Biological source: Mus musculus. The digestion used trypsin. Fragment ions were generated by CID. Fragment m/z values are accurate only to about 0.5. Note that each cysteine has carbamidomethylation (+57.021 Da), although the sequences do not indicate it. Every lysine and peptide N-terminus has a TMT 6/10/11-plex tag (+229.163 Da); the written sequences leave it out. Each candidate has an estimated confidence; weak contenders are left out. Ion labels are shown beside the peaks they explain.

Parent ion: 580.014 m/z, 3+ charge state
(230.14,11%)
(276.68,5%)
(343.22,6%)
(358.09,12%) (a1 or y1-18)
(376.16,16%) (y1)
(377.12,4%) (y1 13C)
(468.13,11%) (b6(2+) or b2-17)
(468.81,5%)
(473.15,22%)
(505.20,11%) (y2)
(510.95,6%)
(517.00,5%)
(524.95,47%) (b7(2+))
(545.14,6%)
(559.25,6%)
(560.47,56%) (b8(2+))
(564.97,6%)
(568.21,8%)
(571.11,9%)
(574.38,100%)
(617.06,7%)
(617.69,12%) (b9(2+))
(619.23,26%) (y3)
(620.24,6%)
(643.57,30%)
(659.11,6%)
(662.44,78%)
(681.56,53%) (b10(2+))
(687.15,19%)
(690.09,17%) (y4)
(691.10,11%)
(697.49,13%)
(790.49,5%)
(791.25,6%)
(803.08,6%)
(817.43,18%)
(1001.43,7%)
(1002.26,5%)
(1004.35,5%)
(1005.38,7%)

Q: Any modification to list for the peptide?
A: No, nothing to report.

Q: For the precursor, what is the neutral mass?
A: With 1.00728 as the proton mass, (m/z − 1.00728) × 3 = 1737.020 Da.

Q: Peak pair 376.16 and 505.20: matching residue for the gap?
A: The interval measures 129.04 and matches glutamate (E), residue mass 129.04.

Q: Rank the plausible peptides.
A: RVYSSLLANEK
Certainty: confident

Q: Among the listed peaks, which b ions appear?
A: b7, b8, b9 and b10.

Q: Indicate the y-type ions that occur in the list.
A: y1, y2, y3 and y4.

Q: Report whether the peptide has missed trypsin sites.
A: 1, on the C-terminal side of R1.

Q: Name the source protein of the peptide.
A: Ubiquitin-protein ligase E3A (Ube3a, O08759), residues 236 to 246.